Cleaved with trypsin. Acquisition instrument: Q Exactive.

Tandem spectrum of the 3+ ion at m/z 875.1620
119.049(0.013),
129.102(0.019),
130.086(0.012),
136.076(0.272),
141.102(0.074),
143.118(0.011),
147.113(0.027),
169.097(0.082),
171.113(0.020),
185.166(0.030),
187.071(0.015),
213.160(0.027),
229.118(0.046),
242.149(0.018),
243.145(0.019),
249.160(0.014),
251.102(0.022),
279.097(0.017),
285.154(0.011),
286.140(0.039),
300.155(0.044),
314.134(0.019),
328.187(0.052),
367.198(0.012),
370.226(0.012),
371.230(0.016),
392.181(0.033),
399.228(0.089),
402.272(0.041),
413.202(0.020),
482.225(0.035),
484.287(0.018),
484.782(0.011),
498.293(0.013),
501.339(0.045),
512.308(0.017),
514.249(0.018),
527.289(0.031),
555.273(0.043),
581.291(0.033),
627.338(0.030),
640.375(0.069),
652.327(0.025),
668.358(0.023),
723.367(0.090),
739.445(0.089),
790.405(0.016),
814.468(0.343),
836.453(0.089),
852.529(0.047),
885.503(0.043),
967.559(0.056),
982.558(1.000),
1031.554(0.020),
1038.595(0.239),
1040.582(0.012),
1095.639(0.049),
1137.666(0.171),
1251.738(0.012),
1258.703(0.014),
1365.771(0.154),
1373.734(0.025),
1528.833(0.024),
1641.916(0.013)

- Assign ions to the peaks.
  y1 at 147.113 | y4 at 402.272 | y5 at 501.339 | y8 at 814.468 | y9 at 885.503 | y10 at 982.558 | y11 at 1095.639 | y12 at 1258.703 | y13 at 1373.734 | b2 at 243.145 | b5 at 527.289 | b6 at 640.375 | b7 at 739.445 | b7++ at 370.226 | b8 at 852.529 | b9 at 967.559 | b9++ at 484.287 | b10 at 1038.595 | b11 at 1137.666 | b13 at 1365.771 | b14 at 1528.833 | b15 at 1641.916 | y1-H2O at 129.102 | y1-NH3 at 130.086 | y20-NH3++ at 1040.582 | internal PA-CO at 141.102 | internal AV-CO at 143.118 | internal PA at 169.097 | internal AV at 171.113 | internal LV-CO at 185.166 | internal DA at 187.071 | internal LV at 213.160 | internal LD at 229.118 | internal QL at 242.149 | internal DY-CO at 251.102 | internal DY at 279.097 | internal GVQ at 285.154 | internal DAV at 286.140 | internal LDA at 300.155 | internal PTD at 314.134 | internal VLD at 328.187 | internal PAPT at 367.198 | internal LDY at 392.181 | internal PTDV at 413.202 | internal PAPTD at 482.225 | internal PTDVAA at 555.273 | internal PAPTDV at 581.291 | imm Y at 136.076

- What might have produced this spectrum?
  - NKGVQLVLDAVLDYLPAPTDVAAIK [0.99]

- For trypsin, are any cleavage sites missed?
  Missed sites: 1, after K2.

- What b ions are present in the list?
  b2, b5, b6, b7, b8, b9, b10, b11, b13, b14 and b15.

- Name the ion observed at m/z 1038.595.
  Peak at m/z 1038.595, assigned b10: the first 10 residues (NKGVQLVLDA), charge 1+.